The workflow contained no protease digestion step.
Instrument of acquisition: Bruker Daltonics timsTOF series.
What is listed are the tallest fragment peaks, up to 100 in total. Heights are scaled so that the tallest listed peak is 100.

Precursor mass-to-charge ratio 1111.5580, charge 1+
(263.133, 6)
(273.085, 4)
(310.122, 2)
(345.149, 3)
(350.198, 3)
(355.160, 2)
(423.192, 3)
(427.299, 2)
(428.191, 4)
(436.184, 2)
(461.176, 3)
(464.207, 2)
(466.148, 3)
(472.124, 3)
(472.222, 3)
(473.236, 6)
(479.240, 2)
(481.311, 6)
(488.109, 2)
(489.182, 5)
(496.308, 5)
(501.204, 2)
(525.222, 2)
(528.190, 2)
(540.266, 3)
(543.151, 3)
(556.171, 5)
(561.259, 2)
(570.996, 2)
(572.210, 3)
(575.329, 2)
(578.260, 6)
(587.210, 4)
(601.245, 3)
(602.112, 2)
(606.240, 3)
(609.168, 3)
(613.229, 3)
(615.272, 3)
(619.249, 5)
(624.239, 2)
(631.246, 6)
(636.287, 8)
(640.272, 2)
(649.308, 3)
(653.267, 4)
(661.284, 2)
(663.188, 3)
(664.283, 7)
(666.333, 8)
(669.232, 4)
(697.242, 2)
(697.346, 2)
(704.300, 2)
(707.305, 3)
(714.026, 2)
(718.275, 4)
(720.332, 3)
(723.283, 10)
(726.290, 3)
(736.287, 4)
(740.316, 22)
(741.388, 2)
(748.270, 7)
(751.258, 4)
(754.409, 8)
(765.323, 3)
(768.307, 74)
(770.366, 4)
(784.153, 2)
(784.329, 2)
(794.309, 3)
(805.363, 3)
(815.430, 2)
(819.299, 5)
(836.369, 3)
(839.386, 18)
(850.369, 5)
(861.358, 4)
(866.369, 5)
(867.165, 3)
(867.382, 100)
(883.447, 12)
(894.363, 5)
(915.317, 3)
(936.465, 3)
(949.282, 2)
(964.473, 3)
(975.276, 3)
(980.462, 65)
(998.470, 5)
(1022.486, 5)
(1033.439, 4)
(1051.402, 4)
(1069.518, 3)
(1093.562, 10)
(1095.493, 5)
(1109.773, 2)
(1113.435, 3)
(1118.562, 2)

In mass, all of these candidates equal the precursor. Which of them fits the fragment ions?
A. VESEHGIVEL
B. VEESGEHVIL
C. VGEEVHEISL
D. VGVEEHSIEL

B; VEESGEHVIL. Tally of matched b and y ions: 2 for A, 7 for B, 1 for C and 1 for D.

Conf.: 99%
Assignments: 481.311 is y_4; 754.409 is y_7; 883.447 is y_8; 631.246 is b_6; 768.307 is b_7; 867.382 is b_8; 980.462 is b_9; 740.316 is a_7; 839.386 is a_8; 1093.562 is precursor-H2O; 423.192 is int. GEHV